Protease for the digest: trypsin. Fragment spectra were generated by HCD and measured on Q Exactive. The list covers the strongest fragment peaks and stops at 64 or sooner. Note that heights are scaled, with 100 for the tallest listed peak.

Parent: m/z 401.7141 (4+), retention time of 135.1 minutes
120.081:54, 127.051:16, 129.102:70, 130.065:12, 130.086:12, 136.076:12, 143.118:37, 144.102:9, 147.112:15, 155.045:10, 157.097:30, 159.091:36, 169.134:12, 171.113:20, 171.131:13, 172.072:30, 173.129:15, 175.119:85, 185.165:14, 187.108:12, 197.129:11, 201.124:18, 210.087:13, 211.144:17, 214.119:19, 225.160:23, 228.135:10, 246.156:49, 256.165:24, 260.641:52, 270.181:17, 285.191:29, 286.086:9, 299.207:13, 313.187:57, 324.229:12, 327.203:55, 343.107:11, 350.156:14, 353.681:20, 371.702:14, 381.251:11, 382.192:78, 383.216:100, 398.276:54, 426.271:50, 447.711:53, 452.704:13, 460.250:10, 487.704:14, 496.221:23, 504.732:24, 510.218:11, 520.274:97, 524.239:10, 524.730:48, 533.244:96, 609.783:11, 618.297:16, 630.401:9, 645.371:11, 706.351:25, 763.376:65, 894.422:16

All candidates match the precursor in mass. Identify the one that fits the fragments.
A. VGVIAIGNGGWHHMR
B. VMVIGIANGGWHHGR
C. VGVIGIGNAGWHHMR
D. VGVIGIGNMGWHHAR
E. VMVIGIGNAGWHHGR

Option D: VGVIGIGNMGWHHAR. Match counts for b and y ions: 4 for A, 1 for B, 9 for C, 17 for D and 1 for E.

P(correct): 99%
Fragment matches: 175.12 y1, 246.16 y2, 383.22 y3, 520.27 y4, 260.64 y4^2, 706.35 y5, 353.68 y5^2, 763.38 y6, 382.19 y6^2, 894.42 y7, 447.71 y7^2, 504.73 y8^2, 533.24 y9^2, 618.30 y11^2, 157.10 b2, 256.17 b3, 426.27 b5, 496.22 y8-NH3^2, 524.73 y9-NH3^2, 609.78 y11-NH3^2, 129.10 a2, 398.28 a5, 143.12 int. IG-CO, 171.11 int. IG, 172.07 int. GN, 228.14 int. GIG, 270.18 int. GVI, 327.20 int. GVIG, 159.09 immonium W